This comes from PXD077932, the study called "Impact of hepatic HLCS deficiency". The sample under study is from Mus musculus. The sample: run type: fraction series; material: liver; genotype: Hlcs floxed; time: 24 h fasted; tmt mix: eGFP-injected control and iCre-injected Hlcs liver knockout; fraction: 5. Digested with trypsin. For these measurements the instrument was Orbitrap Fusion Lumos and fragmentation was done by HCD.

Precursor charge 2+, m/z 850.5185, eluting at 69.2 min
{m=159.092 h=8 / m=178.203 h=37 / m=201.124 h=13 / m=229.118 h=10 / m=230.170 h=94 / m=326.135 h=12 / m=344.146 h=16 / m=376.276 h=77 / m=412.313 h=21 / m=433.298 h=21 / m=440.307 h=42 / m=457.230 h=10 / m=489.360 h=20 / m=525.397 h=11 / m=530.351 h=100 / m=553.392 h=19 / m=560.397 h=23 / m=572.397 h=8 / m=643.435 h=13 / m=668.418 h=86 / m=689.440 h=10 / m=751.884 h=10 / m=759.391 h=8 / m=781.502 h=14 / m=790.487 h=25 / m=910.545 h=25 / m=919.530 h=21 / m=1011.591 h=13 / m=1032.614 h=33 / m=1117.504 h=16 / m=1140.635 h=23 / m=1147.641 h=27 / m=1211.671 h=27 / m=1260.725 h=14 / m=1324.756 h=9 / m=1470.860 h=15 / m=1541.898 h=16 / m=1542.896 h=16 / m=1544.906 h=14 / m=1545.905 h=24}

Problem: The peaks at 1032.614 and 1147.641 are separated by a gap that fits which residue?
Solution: The separation is 115.027, consistent with aspartate (D) at residue mass 115.027.

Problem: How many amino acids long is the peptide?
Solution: Residues: 11.

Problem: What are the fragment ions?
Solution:
376.28  y1 +K(+229.16)
489.36  y2 +L
560.40  y3 +A
689.44  y4 +E
790.49  y5 +T
919.53  y6 +E
1032.61  y7 +I
1147.64  y8 +D
1260.73  y9 +I
440.31  b2 +(+229.16)-PL
553.39  b3 +I
668.42  b4 +D
781.50  b5 +I
910.55  b6 +E
1011.59  b7 +T
1140.64  b8 +E
1211.67  b9 +A
1324.76  b10 +L
412.31  a2
525.40  a3
201.12  int(ID-CO)
229.12  int(ID)
230.17  whole tag

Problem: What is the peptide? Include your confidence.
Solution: (+229.16)-PLIDIETEALK(+229.16) (confidence 0.99)

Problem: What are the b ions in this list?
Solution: b2, b3, b4, b5, b6, b7, b8, b9 and b10.

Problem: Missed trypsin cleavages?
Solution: No, none.

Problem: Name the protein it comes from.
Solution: Lipoamide acyltransferase component of branched-chain alpha-keto acid dehydrogenase complex, mitochondrial (Dbt, P53395), residues 134 to 144.